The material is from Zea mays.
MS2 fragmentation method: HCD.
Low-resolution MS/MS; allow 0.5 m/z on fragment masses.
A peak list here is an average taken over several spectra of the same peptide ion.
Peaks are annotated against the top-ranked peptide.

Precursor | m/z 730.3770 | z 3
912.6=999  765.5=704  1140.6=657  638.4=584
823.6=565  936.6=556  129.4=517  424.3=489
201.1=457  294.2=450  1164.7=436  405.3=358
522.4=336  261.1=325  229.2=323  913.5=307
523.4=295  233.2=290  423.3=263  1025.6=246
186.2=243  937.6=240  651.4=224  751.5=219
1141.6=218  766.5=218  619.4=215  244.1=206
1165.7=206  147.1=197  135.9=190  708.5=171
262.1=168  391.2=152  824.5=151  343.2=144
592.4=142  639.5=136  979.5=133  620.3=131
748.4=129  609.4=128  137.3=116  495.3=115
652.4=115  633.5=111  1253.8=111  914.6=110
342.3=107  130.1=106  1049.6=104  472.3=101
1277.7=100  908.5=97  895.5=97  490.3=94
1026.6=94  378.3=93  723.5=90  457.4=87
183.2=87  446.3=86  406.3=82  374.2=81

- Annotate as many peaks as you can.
    912.6 y7
  765.5 y6
  1140.6 y9
  823.6 b7
  936.6 b8
  294.2 y2
  1164.7 b10
  405.3 y3-H2O
  522.4 y4
  913.5 y7 M+1
  423.3 y3
  1025.6 y8
  186.2 b2
  937.6 b8 M+1
  651.4 y5
  1141.6 y9 M+1
  766.5 y6 M+1
  1165.7 b10 M+1
  147.1 y1
  708.5 b6
  824.5 b7 M+1
  592.4 b5-NH3
  748.4 y6-NH3
  609.4 b5
  652.4 y5 M+1
  1253.8 y10
  130.1 y1-NH3
  1049.6 b9
  1277.7 b11
  908.5 a8
  895.5 y7-NH3
  1026.6 y8 M+1
  446.3 b4

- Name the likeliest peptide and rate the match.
  GKPYYVDIIDLFNEVEFK (near certain)